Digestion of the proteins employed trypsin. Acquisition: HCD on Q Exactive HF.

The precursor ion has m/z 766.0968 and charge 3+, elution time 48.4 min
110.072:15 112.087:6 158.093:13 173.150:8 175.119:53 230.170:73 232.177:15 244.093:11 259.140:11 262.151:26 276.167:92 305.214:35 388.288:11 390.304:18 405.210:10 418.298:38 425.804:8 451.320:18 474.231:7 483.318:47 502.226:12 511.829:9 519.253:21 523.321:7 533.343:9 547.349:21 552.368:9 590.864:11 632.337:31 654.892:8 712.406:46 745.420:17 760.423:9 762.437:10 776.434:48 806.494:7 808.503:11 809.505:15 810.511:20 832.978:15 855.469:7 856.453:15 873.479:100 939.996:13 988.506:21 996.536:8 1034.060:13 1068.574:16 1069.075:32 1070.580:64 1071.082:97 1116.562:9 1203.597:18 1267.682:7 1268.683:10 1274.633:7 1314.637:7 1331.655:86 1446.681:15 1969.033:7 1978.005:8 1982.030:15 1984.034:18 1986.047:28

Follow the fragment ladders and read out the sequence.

Precursor (3+) at m/z 766.0968: neutral mass 2295.269 Da.

y series, C-terminal residue first, counted from water plus a proton (19.018):
y1 175.119: +156.101 = R
y2 276.167: +101.048 = T
y3 405.210: +129.043 = E
y4 519.253: +114.043 = N
y5 632.337: +113.084 = L/I
y6 745.420: +113.083 = L/I
y7 873.479: +128.059 = Q
y8 988.506: +115.027 = D
y9 1116.562: +128.056 = Q
y10 1203.597: +87.035 = S
y11 1274.633: +71.036 = A
y12 1331.655: +57.022 = G
y13 1446.681: +115.026 = D
What is left from the last y ion to MH+: 849.59 = possibly K(+304.21) + L/I, after taking off the terminal +304.21

What the steps support is <gap 849.59>DGASQDQLLNETR; they leave the rest open. L = Leu or Ile.

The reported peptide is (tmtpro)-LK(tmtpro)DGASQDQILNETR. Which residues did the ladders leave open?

(tmtpro)-LK(tmtpro) accounts for the 849.59 gap (calc. 849.593).
The whole peptide comes to 2295.268 Da, against 2295.269 measured.

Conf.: almost certain, 99%
Fragment matches:
175.119  y1
276.167  y2
405.210  y3
519.253  y4
632.337  y5
745.420  y6
873.479  y7
988.506  y8
1116.562  y9
1203.597  y10
1274.633  y11
1331.655  y12
1446.681  y13
939.996  y14^2+
418.298  b1
425.804  b2^2+
483.318  b3^2+
511.829  b4^2+
547.349  b5^2+
590.864  b6^2+
654.892  b7^2+
712.406  b8^2+
776.434  b9^2+
832.978  b10^2+
158.093  y1-NH3
259.140  y2-NH3
502.226  y4-NH3
855.469  y7-H2O
856.453  y7-NH3
1314.637  y12-NH3
390.304  a1
760.423  prec-NH3^3+
244.093  internal QD
112.087  imm(R-NH3)
305.214  intact tag